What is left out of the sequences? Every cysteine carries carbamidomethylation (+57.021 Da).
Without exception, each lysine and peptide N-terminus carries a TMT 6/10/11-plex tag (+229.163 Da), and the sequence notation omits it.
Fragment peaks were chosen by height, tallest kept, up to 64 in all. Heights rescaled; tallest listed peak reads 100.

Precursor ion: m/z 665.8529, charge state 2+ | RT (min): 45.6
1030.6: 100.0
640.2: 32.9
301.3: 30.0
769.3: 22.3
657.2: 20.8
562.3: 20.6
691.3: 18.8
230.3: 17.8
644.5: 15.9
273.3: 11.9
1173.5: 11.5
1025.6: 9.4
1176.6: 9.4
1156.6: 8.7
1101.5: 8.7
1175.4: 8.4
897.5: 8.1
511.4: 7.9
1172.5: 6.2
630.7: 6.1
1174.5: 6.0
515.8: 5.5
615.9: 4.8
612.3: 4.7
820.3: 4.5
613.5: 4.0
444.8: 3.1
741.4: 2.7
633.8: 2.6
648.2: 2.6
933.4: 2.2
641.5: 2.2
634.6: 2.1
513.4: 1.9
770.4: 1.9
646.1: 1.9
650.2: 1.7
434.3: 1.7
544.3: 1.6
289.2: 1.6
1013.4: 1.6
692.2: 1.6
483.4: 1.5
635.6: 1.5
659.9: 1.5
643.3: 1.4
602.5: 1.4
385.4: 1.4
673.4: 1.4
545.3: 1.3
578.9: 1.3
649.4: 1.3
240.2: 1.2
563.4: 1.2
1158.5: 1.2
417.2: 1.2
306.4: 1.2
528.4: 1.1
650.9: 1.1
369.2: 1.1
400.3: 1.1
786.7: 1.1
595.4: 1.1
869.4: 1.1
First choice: APLEEQQMR (confidence 99%)
Mods: only the fixed ones
Elemental formula: C53[13C]4H96N15[15N]O18S
Calculated monoisotopic mass: 1329.6914 Da
Backbone bonds with an ion: 8 of 8
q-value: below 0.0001
Fragment ions:
1030.6: 100.0 "y8"
640.2: 32.9 "?"
301.3: 30.0 "b1"
769.3: 22.3 "b5"
657.2: 20.8 "precursor-H2O++"
562.3: 20.6 "y4"
691.3: 18.8 "y5"
230.3: 17.8 "?"
644.5: 15.9 "?"
273.3: 11.9 "a1"
1173.5: 11.5 "?"
1025.6: 9.4 "b7"
1176.6: 9.4 "?"
1156.6: 8.7 "b8"
1101.5: 8.7 "?"
1175.4: 8.4 "?"
897.5: 8.1 "b6"
511.4: 7.9 "b3"
1172.5: 6.2 "?"
630.7: 6.1 "?"
1174.5: 6.0 "?"
515.8: 5.5 "y8++"
615.9: 4.8 "?"
612.3: 4.7 "a4"
820.3: 4.5 "y6"
613.5: 4.0 "?"
444.8: 3.1 "?"
741.4: 2.7 "a5"
633.8: 2.6 "?"
648.2: 2.6 "?"
933.4: 2.2 "y7"
641.5: 2.2 "?"
634.6: 2.1 "?"
513.4: 1.9 "?"
770.4: 1.9 "b5 13C"
646.1: 1.9 "?"
650.2: 1.7 "?"
434.3: 1.7 "?"
544.3: 1.6 "?"
289.2: 1.6 "?"
1013.4: 1.6 "?"
692.2: 1.6 "y5 13C"
483.4: 1.5 "?"
635.6: 1.5 "?"
659.9: 1.5 "?"
643.3: 1.4 "?"
602.5: 1.4 "?"
385.4: 1.4 "?"
673.4: 1.4 "?"
545.3: 1.3 "?"
578.9: 1.3 "?"
649.4: 1.3 "?"
240.2: 1.2 "?"
563.4: 1.2 "y4 13C"
1158.5: 1.2 "?"
417.2: 1.2 "?"
306.4: 1.2 "?"
528.4: 1.1 "?"
650.9: 1.1 "?"
369.2: 1.1 "?"
400.3: 1.1 "?"
786.7: 1.1 "?"
595.4: 1.1 "?"
869.4: 1.1 "?"

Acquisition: The sample was prepared from Mus musculus. Digestion of the proteins employed trypsin. Peptides were fragmented with CID. The fragment scans are low resolution (about ±0.5 m/z).